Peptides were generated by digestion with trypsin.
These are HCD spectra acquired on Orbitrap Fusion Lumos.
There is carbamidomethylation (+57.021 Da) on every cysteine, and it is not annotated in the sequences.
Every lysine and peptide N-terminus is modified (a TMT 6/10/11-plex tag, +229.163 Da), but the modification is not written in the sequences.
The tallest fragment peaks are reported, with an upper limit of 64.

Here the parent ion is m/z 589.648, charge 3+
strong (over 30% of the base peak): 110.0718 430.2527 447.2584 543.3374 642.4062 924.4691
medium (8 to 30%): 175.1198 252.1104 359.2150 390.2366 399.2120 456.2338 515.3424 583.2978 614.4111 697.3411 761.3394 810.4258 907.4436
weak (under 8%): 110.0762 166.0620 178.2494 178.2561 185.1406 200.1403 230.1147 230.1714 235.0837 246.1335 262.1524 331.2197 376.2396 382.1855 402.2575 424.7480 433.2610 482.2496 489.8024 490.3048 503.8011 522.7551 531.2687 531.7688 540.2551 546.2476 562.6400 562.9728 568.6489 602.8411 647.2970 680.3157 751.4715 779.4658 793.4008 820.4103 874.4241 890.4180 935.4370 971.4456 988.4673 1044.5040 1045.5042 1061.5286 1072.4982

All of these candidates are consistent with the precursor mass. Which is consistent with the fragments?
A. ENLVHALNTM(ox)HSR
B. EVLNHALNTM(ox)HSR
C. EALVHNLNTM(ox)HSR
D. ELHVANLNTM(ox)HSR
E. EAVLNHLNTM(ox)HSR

EALVHNLNTM(ox)HSR, listed as C. b and y ions matched: 10 for A, 10 for B, 16 for C, 13 for D and 12 for E.

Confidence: confident
Labelled peaks:
| m/z | ion |
|---|---|
| 110.0718 | imm(H) |
| 175.1198 | y(1) |
| 230.1714 | intact tag |
| 252.1104 | int(HN) |
| 262.1524 | y(2) |
| 331.2197 | a(1) |
| 359.2150 | b(1) |
| 382.1855 | y(3)-NH3 |
| 390.2366 | b(5)²⁺ |
| 399.2120 | y(3) |
| 402.2575 | a(2) |
| 430.2527 | b(2) |
| 447.2584 | b(6)²⁺ |
| 482.2496 | y(4)-CH4SO |
| 503.8011 | b(7)²⁺ |
| 515.3424 | a(3) |
| 543.3374 | b(3) |
| 546.2476 | y(4) |
| 583.2978 | y(5)-CH4SO |
| 614.4111 | a(4) |
| 642.4062 | b(4) |
| 647.2970 | y(5) |
| 697.3411 | y(6)-CH4SO |
| 751.4715 | a(5) |
| 761.3394 | y(6) |
| 779.4658 | b(5) |
| 810.4258 | y(7)-CH4SO |
| 874.4241 | y(7) |
| 924.4691 | y(8)-CH4SO |
| 971.4456 | y(8)-NH3 |
| 988.4673 | y(8) |
| 1061.5286 | y(9)-CH4SO |